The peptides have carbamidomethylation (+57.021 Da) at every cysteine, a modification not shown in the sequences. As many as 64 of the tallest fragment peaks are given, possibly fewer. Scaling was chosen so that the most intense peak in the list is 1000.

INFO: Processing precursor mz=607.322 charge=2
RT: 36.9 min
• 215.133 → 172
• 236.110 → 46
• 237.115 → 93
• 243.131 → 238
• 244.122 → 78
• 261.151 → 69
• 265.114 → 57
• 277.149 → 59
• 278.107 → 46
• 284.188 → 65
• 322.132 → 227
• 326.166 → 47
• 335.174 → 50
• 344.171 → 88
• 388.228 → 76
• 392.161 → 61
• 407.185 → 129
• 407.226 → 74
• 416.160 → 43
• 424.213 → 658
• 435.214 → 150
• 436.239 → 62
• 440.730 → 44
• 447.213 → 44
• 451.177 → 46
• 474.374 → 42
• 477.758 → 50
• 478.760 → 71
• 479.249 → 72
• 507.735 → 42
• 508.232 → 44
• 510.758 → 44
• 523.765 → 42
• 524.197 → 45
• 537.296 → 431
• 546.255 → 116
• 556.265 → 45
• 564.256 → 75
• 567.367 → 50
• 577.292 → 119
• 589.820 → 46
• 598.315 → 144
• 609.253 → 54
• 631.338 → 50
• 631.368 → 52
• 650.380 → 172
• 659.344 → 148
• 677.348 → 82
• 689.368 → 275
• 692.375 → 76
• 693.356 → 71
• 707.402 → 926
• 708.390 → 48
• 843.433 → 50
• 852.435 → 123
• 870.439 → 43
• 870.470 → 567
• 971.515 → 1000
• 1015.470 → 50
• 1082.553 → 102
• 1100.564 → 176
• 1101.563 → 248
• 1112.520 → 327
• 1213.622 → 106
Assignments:
ion	m/z
y2	261.15
y3	424.21
y4	537.30
y5	650.38
y6	707.40
y7	870.47
y8	971.52
y9	1100.56
b2	243.13
b3	344.17
b5	564.26
b6	677.35
y2-NH3	244.12
y3-NH3	407.19
y8-NH3 2+	477.76
y9-H2O	1082.55
b3-H2O	326.17
b5-H2O	546.26
b6-H2O	659.34
a2	215.13
prec-H2O 2+	598.32
TY internal	265.11
IY internal	277.15
ETYG internal	451.18
Putative IDs:
#1 IETYGIIYNK, probability 99%
Theoretical neutral mass: 1212.6390 Da
Explained intensity: 63%
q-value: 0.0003
Termini: one end was not made by the enzyme
Residues whose order the peaks leave open: N9-K10

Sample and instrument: Protease for the digest: trypsin.